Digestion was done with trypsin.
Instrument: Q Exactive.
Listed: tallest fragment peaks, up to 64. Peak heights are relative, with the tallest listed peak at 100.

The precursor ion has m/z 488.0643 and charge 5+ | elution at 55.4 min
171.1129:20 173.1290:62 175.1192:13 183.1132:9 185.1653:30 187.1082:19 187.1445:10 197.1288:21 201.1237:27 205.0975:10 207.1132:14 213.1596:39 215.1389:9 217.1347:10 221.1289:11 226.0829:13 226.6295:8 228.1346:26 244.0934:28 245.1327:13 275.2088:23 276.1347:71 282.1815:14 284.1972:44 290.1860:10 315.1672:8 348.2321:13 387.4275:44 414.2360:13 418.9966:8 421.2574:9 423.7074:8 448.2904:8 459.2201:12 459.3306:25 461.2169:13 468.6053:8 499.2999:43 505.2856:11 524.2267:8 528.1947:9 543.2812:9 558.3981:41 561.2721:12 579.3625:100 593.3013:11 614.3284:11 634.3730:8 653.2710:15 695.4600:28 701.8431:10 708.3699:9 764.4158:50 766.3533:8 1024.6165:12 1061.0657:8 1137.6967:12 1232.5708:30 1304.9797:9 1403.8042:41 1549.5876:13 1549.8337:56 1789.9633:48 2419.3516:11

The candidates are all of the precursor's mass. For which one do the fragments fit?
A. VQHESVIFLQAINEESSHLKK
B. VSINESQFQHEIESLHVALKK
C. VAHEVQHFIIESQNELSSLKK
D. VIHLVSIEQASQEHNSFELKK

Option B. Matched b and y ions per candidate: 2 for A, 13 for B, 2 for C and 2 for D.

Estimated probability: 99%
Assigned peaks: 275.2088 y2 | 459.3306 y4 | 558.3981 y5 | 695.4600 y6 | 348.2321 y6 2+ | 448.2904 y8 2+ | 1024.6165 y9 | 1137.6967 y10 | 1403.8042 y12 | 468.6053 y12 3+ | 187.1082 b2 | 414.2360 b4 | 543.2812 b5 | 1789.9633 y15-NH3 | 282.1815 b3-H2O | 284.1972 int(VAL) | 315.1672 int(SIN) | 421.2574 int(LHVA)